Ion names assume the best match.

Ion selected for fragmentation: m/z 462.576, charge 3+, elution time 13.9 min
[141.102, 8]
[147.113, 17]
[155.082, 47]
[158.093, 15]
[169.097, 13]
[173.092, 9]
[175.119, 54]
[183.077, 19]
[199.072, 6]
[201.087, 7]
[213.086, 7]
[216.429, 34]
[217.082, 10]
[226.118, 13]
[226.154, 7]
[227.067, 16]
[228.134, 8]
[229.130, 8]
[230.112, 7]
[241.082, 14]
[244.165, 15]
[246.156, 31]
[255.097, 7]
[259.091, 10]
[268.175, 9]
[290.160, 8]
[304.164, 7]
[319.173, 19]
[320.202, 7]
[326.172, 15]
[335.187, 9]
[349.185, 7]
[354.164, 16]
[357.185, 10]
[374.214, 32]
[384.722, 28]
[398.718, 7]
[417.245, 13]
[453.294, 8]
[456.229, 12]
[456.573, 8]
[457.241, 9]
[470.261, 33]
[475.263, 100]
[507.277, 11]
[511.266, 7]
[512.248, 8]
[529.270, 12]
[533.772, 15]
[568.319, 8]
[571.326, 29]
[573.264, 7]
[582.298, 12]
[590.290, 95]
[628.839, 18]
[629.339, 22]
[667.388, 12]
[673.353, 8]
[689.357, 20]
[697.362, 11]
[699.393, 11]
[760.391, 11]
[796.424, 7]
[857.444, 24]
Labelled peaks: 475.263: y4, 590.290: y5, 175.119: y1, 374.214: y3, 246.156: y2, 571.326: y10^2, 857.444: y8, 629.339: y11^2 M+1, 689.357: y6, 628.839: y11^2, 227.067: b2-18, 158.093: y1-17, 169.097: int(PA), 456.229: b8^2, 529.270: b4, 507.277: y9^2, 697.362: b6, 760.391: y7, 357.185: y3-17, 217.082: a2, 456.573: p-18^3, 141.102: int(PA-28), 512.248: b4-17, 453.294: int(KRPA), 229.130: y2-17, 796.424: b7, 349.185: b6^2, 511.266: b4-18, 573.264: y5-17, 398.718: b7^2, 230.112: int(TQ)
ID: [Acetyl]-SDKRPAVDTQAR (99%)
Explained intensity: 58%
Cleavages seen: 11 of 11
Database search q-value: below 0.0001
Protein's organism: Bos taurus
Observed mass: 1384.706 Da

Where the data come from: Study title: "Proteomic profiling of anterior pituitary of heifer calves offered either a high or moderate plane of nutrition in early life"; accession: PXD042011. Sample species: Bos taurus. Conditions of this sample: material: anterior pituitary; time: 21 weeks of age. Proteolysis: trypsin. MS/MS on Q Exactive HF, fragmentation by HCD.